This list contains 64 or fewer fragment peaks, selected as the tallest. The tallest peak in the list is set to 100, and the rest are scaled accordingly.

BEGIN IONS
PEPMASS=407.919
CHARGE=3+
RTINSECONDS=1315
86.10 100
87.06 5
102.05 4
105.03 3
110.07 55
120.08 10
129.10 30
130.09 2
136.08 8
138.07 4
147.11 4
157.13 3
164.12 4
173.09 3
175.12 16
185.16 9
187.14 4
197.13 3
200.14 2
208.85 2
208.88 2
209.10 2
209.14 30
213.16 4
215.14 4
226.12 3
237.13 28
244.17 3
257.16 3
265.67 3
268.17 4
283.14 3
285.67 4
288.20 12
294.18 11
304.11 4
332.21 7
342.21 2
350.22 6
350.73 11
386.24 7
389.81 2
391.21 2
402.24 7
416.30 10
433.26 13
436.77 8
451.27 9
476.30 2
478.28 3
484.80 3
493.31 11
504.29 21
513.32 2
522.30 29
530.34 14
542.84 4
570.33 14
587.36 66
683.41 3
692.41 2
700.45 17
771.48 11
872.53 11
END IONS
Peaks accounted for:
175.12  y1
288.20  y2
416.30  y3
530.34  y4
265.67  y4²⁺
587.36  y5
294.18  y5²⁺
700.45  y6
350.73  y6²⁺
771.48  y7
386.24  y7²⁺
872.53  y8
436.77  y8²⁺
493.31  y9²⁺
542.84  y10²⁺
237.13  b2
350.22  b3
451.27  b4
522.30  b5
692.41  b7
200.14  y3-NH3²⁺
513.32  y4-NH3
257.16  y4-NH3²⁺
570.33  y5-NH3
285.67  y5-NH3²⁺
683.41  y6-NH3
342.21  y6-NH3²⁺
484.80  y9-NH3²⁺
332.21  b3-H2O
433.26  b4-H2O
504.29  b5-H2O
209.14  a2
402.24  prec-NH3³⁺
173.09  int. TA
185.16  int. VL-CO
187.14  int. LT-CO
197.13  int. LT-H2O
213.16  int. VL
215.14  int. LT
86.10  immonium L/I
87.06  immonium N
110.07  immonium H
Matches: {"HVLTALGNKLR": "99%"}
Mods: none
Elemental formula: C54H96N18O14
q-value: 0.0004
Measured neutral mass: 1220.735 Da

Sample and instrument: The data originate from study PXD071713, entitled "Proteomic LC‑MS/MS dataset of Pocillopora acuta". The biological material was derived from Pocillopora acuta. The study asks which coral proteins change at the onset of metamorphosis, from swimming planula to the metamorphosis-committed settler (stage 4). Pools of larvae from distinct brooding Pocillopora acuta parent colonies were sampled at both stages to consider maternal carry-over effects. Experimental condition: material: whole larvae (pool of 10); time: planula larva. The proteins were cleaved with trypsin. Instrument and fragmentation method: Q Exactive HF, HCD.